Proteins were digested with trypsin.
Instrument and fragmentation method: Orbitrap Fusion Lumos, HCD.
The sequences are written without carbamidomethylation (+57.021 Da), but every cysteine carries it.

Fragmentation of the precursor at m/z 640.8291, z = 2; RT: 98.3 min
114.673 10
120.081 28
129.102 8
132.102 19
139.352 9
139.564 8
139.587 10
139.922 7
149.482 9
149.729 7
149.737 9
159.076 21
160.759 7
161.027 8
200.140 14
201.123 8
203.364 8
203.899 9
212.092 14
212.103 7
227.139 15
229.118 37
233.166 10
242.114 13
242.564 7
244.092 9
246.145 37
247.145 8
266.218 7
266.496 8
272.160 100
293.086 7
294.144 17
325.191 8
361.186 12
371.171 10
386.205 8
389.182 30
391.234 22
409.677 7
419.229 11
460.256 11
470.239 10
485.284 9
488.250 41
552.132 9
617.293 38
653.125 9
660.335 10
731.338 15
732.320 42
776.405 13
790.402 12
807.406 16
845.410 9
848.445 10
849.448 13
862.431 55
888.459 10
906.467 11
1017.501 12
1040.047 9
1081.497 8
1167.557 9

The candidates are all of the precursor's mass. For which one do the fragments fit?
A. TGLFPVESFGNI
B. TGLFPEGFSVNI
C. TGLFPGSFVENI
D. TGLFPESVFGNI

C = TGLFPGSFVENI. Matched b and y ions: 6 for A, 6 for B, 9 for C and 6 for D.

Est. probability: 99%
Peaks accounted for: imm(F) = 120.08, y_1 = 132.10, b_2 = 159.08, y_2-NH3 = 229.12, int. PGS = 242.11, y_2 = 246.15, b_3 = 272.16, int. FPGS = 389.18, a_4 = 391.23, b_4 = 419.23, int. PGSFV = 488.25, int. PGSFVE = 617.29, b_7 = 660.34, b_8 = 807.41, y_8-NH3 = 845.41, y_8 = 862.43, b_9-H2O = 888.46, b_9 = 906.47, b_10-H2O = 1017.50